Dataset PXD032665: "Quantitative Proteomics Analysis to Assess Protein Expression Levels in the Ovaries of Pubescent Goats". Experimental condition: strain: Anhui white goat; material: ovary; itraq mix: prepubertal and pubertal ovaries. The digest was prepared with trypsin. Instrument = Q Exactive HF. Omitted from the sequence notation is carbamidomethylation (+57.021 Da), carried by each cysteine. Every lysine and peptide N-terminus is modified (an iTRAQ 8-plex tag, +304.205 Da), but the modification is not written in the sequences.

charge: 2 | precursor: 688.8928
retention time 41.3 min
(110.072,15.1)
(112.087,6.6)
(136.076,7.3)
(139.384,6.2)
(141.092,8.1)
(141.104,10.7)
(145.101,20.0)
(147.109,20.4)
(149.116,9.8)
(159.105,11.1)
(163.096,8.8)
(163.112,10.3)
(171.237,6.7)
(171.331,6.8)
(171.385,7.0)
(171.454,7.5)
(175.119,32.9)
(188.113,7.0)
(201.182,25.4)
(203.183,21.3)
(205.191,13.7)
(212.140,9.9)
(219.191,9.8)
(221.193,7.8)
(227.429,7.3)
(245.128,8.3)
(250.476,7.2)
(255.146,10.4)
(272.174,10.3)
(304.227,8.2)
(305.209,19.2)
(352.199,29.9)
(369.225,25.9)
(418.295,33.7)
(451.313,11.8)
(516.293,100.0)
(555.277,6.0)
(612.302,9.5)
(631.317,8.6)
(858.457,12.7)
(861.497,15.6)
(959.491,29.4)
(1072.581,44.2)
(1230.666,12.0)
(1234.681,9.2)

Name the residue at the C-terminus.
R (arginine).

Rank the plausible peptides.
1. ITQVDFPPR	very strong

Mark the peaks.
{"175.119": "y1", "272.174": "y2", "369.225": "y3", "516.293": "y4", "631.317": "y5", "858.457": "y7", "959.491": "y8", "418.295": "b1", "861.497": "b5", "255.146": "y2-NH3", "352.199": "y3-NH3", "245.128": "internal-FP", "112.087": "immonium R-NH3"}

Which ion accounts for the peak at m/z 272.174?
m/z 272.174 is assigned as y2, that is, the last 2 residues (PR), charge 1+.

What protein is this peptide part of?
Cytoplasmic dynein 1 intermediate chain 2 (A0A8C2QSR3), residues 159 to 167 (shared; other genes: 7).

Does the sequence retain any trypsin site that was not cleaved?
None present.

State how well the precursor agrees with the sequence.
theoretical_mz=688.8956; error=-4.1 ppm.